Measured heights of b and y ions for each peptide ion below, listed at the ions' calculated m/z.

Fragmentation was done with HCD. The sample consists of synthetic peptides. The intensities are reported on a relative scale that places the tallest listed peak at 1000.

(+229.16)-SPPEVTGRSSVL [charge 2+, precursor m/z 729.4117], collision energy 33
(231.170 | 40) y(2)+
(317.202 | 1000) b(1)+
(318.202 | 70) y(3)+
(414.255 | 20) b(2)+
(522.788 | 90) y(10)++
(527.298 | 150) b(8)++
(570.814 | 40) b(9)++
(571.314 | 910) y(11)++
(614.330 | 60) b(10)++
(618.357 | 20) y(6)+
(640.350 | 120) b(4)+
(663.864 | 190) b(11)++
(719.405 | 50) y(7)+
(739.419 | 150) b(5)+
(818.473 | 110) y(8)+
(840.466 | 40) b(6)+
(897.488 | 20) b(7)+
(947.516 | 20) y(9)+
(1044.568 | 120) y(10)+
(1141.621 | 610) y(11)+

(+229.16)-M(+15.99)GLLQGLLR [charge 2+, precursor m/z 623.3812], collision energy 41
(175.119 | 1000) y(1)+
(288.203 | 80) y(2)+
(377.206 | 50) b(1)+
(401.287 | 50) y(3)+
(434.227 | 40) b(2)+
(458.309 | 140) y(4)+
(547.311 | 130) b(3)+
(586.367 | 130) y(5)+
(660.395 | 100) b(4)+
(699.451 | 170) y(6)+
(788.454 | 50) b(5)+
(812.535 | 90) y(7)+
(845.475 | 160) b(6)+
(869.557 | 880) y(8)+
(958.559 | 50) b(7)+

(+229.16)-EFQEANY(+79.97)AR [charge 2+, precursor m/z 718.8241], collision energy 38
(175.119 | 1000) y(1)+
(246.156 | 120) y(2)+
(359.213 | 850) b(1)+
(489.186 | 90) y(3)+
(506.281 | 350) b(2)+
(603.229 | 120) y(4)+
(634.340 | 390) b(3)+
(674.266 | 440) y(5)+
(763.382 | 470) b(4)+
(803.308 | 100) y(6)+
(834.419 | 260) b(5)+
(948.462 | 290) b(6)+
(1078.435 | 260) y(8)+
(1191.492 | 80) b(7)+
(1262.529 | 140) b(8)+

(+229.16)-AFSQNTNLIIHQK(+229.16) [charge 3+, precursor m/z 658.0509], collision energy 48
(301.207 | 690) b(1)+
(321.200 | 200) y(3)++
(376.276 | 950) y(1)+
(448.276 | 820) b(2)+
(504.334 | 1000) y(2)+
(535.308 | 660) b(3)+
(641.393 | 440) y(3)+
(663.366 | 730) b(4)+
(754.477 | 120) y(4)+
(777.409 | 410) b(5)+
(867.561 | 20) y(5)+
(878.457 | 170) b(6)+
(992.500 | 350) b(7)+
(1105.584 | 50) b(8)+

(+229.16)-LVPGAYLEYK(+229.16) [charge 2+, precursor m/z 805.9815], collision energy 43
(343.254 | 1000) b(1)+
(376.276 | 180) y(1)+
(442.323 | 350) b(2)+
(539.339 | 220) y(2)+
(596.397 | 30) b(4)+
(667.434 | 50) b(5)+
(668.382 | 110) y(3)+
(781.466 | 70) y(4)+
(830.497 | 20) b(6)+
(943.581 | 10) b(7)+
(944.529 | 40) y(5)+
(1015.566 | 20) y(6)+
(1072.588 | 30) y(7)+
(1169.640 | 110) y(8)+

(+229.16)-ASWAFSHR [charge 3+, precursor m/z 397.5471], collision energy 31
(156.593 | 70) y(2)++
(175.119 | 450) y(1)+
(200.109 | 80) y(3)++
(301.207 | 260) b(1)+
(312.178 | 220) y(2)+
(388.239 | 830) b(2)+
(399.210 | 1000) y(3)+
(546.278 | 920) y(4)+
(574.319 | 920) b(3)+
(617.315 | 450) y(5)+
(645.356 | 600) b(4)+
(792.424 | 30) b(5)+

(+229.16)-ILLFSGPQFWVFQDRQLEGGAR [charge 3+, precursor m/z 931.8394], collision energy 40
(175.119 | 480) y(1)+
(245.124 | 20) y(5)++
(246.156 | 40) y(2)+
(303.178 | 50) y(3)+
(343.254 | 1000) b(1)+
(360.199 | 610) y(4)+
(443.746 | 290) y(8)++
(456.338 | 820) b(2)+
(489.242 | 120) y(5)+
(569.422 | 650) b(3)+
(602.326 | 120) y(6)+
(638.823 | 40) y(11)++
(688.357 | 20) y(12)++
(716.491 | 320) b(4)+
(730.384 | 250) y(7)+
(781.397 | 20) y(13)++
(803.523 | 240) b(5)+
(860.544 | 450) b(6)+
(886.485 | 140) y(8)+
(967.487 | 30) y(16)++
(995.998 | 50) y(17)++
(1039.514 | 70) y(18)++
(1085.656 | 170) b(8)+
(1113.048 | 40) y(19)++
(1169.590 | 30) y(20)++
(1226.132 | 30) y(21)++
(1232.724 | 70) b(9)+
(1310.200 | 30) b(21)++

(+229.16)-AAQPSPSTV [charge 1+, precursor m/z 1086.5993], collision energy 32
(219.134 | 20) y(2)+
(301.207 | 130) b(1)+
(372.244 | 300) b(2)+
(403.219 | 190) y(4)+
(490.251 | 30) y(5)+
(500.303 | 1000) b(3)+
(587.304 | 160) y(6)+
(597.356 | 50) b(4)+
(684.388 | 310) b(5)+
(715.362 | 20) y(7)+
(868.473 | 40) b(7)+
(969.520 | 40) b(8)+

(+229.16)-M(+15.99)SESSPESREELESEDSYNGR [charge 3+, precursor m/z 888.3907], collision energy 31
(175.119 | 70) y(1)+
(232.140 | 40) y(2)+
(377.206 | 90) b(1)+
(464.238 | 30) b(2)+
(509.247 | 30) y(4)+
(593.280 | 70) b(3)+
(596.279 | 850) y(5)+
(618.790 | 50) b(9)++
(680.312 | 40) b(4)+
(711.306 | 160) y(6)+
(747.833 | 100) b(11)++
(767.344 | 70) b(5)+
(804.375 | 50) b(12)++
(835.866 | 1000) y(14)++
(868.896 | 170) b(13)++
(927.380 | 220) y(8)+
(948.914 | 50) y(16)++
(976.933 | 100) b(15)++
(992.430 | 80) y(17)++
(993.440 | 280) b(7)+
(1034.447 | 580) b(16)++
(1035.946 | 190) y(18)++
(1056.423 | 110) y(9)+
(1077.963 | 90) b(17)++
(1100.467 | 210) y(19)++
(1143.983 | 260) y(20)++
(1216.516 | 50) b(19)++
(1245.027 | 50) b(20)++
(1298.550 | 70) y(11)+
(1427.592 | 70) y(12)+

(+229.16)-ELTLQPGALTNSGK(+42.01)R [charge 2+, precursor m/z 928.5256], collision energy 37
(175.119 | 280) y(1)+
(345.224 | 20) y(2)+
(359.213 | 1000) b(1)+
(402.246 | 70) y(3)+
(472.297 | 510) b(2)+
(489.278 | 100) y(4)+
(573.345 | 830) b(3)+
(603.321 | 70) y(5)+
(686.429 | 400) b(4)+
(814.487 | 520) b(5)+
(817.453 | 50) y(7)+
(888.490 | 30) y(8)+
(945.511 | 80) y(9)+
(968.561 | 30) b(7)+
(1039.599 | 50) b(8)+
(1042.564 | 810) y(10)+
(1170.623 | 140) y(11)+
(1283.707 | 120) y(12)+
(1384.754 | 100) y(13)+
(1497.838 | 80) y(14)+
(1681.932 | 10) b(14)+

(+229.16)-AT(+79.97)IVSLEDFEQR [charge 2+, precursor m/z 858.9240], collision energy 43
(175.119 | 770) y(1)+
(301.207 | 650) b(1)+
(303.178 | 920) y(2)+
(432.220 | 70) y(3)+
(482.221 | 60) b(2)+
(579.289 | 1000) y(4)+
(694.315 | 180) y(5)+
(823.358 | 40) y(6)+
(936.442 | 60) y(7)+
(1023.474 | 150) y(8)+
(1122.543 | 140) y(9)+
(1235.627 | 80) y(10)+